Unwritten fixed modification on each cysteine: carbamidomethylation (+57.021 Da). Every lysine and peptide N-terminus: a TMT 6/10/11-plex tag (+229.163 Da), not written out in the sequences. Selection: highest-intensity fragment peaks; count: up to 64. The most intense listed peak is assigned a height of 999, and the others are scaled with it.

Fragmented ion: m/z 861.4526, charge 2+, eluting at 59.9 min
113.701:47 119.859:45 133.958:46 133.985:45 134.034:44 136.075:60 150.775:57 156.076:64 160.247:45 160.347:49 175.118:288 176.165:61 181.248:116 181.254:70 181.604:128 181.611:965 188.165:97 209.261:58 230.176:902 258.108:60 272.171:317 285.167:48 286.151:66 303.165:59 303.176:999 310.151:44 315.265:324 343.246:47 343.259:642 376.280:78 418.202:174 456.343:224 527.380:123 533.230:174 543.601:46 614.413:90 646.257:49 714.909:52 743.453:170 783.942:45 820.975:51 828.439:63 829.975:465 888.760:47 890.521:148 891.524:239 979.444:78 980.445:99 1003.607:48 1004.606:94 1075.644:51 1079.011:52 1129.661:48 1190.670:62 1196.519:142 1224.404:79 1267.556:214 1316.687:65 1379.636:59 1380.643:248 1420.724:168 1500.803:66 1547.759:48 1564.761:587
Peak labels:
| m/z | ion |
|---|---|
| 303.18 | y2 |
| 343.26 | b1 |
| 315.27 | a1 |
| 175.12 | y1 |
| 456.34 | b2 |
| 533.23 | y4 |
| 418.20 | y3 |
| 743.45 | b5 |
| 890.52 | b6 |
| 527.38 | b3 |
| 614.41 | b4 |
| 979.44 | y8 |
| 286.15 | y2-NH3 |
| 1379.64 | y12 |
| 285.17 | y2-H2O |
| 1547.76 | b12 |
| 1003.61 | b7 |
ID: IIASEFLADDDQR
Estimated probability: 99%
Modifications: only the fixed ones
Elemental formula: C72[13C]4H121N18[15N]O26
Species: Escherichia coli
Observed mass: 1720.891 Da

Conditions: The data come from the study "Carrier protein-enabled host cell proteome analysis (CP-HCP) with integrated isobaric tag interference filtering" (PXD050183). Species: Escherichia coli. Recorded for this sample: strain: DH5-alpha; material: cell lysate digest; medium: LB broth. Digested with trypsin. Recorded with HCD fragmentation (instrument: Orbitrap Fusion).